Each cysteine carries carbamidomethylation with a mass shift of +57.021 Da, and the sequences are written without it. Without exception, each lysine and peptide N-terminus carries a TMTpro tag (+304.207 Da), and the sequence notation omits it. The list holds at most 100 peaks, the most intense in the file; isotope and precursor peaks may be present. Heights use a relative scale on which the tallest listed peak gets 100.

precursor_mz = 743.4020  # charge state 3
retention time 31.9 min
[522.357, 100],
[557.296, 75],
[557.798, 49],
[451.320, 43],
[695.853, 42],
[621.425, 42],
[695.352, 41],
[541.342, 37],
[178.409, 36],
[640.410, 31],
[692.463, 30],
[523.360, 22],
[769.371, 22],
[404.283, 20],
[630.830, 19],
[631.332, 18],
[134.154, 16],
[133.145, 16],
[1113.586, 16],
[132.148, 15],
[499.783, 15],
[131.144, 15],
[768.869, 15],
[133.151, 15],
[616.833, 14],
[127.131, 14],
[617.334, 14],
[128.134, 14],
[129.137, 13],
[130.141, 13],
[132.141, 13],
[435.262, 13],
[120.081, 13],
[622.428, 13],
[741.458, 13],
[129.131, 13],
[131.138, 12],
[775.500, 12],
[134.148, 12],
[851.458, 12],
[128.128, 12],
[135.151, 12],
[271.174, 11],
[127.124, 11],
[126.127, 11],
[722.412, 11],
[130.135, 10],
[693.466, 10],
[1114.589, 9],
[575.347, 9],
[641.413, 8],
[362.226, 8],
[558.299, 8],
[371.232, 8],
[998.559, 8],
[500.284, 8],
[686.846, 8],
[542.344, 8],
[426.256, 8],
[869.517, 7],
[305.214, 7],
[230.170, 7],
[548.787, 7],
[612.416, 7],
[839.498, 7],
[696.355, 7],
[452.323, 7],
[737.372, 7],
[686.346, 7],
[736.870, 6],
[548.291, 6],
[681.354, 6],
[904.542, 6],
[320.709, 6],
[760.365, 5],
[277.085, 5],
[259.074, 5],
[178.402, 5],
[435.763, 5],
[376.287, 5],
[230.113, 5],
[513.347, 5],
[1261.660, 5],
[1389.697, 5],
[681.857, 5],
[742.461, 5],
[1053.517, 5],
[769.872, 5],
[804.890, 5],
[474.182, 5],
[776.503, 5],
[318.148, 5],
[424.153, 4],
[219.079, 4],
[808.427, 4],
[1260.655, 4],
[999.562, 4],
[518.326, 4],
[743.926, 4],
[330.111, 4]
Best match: VHVTQEDFEM[Oxidation]AVAK
Probability: 0.99
Chemical formula: C86[13C]14H160N20[15N]4O30S | Theoretical neutral mass: 2227.1804 Da | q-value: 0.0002 | Protein's organism: Homo sapiens | Residues the ladder does not order: none
Fragment assignments:
| m/z | ion |
|---|---|
| 451.320 | y1 +K |
| 522.357 | y2 +A |
| 621.425 | y3 +V |
| 692.463 | y4 +A |
| 839.498 | y5 +M[Oxidation] |
| 404.283 | b1 +V |
| 541.342 | b2 +H |
| 271.174 | b2^2+ |
| 640.410 | b3 +V |
| 320.709 | b3^2+ |
| 741.458 | b4 +T |
| 371.232 | b4^2+ |
| 869.517 | b5 +Q |
| 435.262 | b5^2+ |
| 998.559 | b6 +E |
| 499.783 | b6^2+ |
| 1113.586 | b7 +D |
| 557.296 | b7^2+ |
| 1260.655 | b8 +F |
| 630.830 | b8^2+ |
| 1389.697 | b9 +E |
| 695.352 | b9^2+ |
| 768.869 | b10^2+ +M[Oxidation] |
| 775.500 | y5-CH4SO |
| 904.542 | y6-CH4SO |
| 362.226 | b4-H2O^2+ |
| 426.256 | b5-H2O^2+ |
| 548.291 | b7-H2O^2+ |
| 548.787 | b7-NH3^2+ |
| 686.346 | b9-H2O^2+ |
| 376.287 | a1 |
| 513.347 | a2 |
| 612.416 | a3 |
| 219.079 | internal-M[Oxidation]A |
| 230.113 | internal-TQ |
| 259.074 | internal-EM[Oxidation]-H2O |
| 277.085 | internal-EM[Oxidation] |
| 318.148 | internal-M[Oxidation]AV |
| 424.153 | internal-FEM[Oxidation] |
| 474.182 | internal-TQED |
| 120.081 | imm. F |
| 305.214 | intact tag |
| 126.127 | reporter ion |
| 127.124 | reporter ion |
| 127.131 | reporter ion |
| 128.128 | reporter ion |
| 128.134 | reporter ion |
| 129.131 | reporter ion |
| 129.137 | reporter ion |
| 130.135 | reporter ion |
| 130.141 | reporter ion |
| 131.138 | reporter ion |
| 131.144 | reporter ion |
| 132.141 | reporter ion |
| 132.148 | reporter ion |
| 133.145 | reporter ion |
| 133.151 | reporter ion |
| 134.148 | reporter ion |
| 134.154 | reporter ion |
| 135.151 | reporter ion |
| 435.763 | b5^2+ 13C |
| 452.323 | y1 13C |
| 500.284 | b6^2+ 13C |
| 523.360 | y2 13C |
| 542.344 | b2 13C |
| 557.798 | b7^2+ 13C |
| 558.299 | b7^2+ 13C2 |
| 622.428 | y3 13C |
| 631.332 | b8^2+ 13C |
| 641.413 | b3 13C |
| 686.846 | b9-H2O^2+ 13C |
| 693.466 | y4 13C |
| 695.853 | b9^2+ 13C |
| 696.355 | b9^2+ 13C2 |
| 742.461 | b4 13C |
| 769.371 | b10^2+ 13C |
| 769.872 | b10^2+ 13C2 |
| 776.503 | y5-CH4SO 13C |
| 999.562 | b6 13C |
| 1114.589 | b7 13C |
| 1261.660 | b8 13C |

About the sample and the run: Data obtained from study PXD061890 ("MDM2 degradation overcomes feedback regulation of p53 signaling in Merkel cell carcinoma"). The biological source of the sample is Homo sapiens. The proteins were cleaved with trypsin. Fragmentation: HCD; instrument: Orbitrap Fusion Lumos.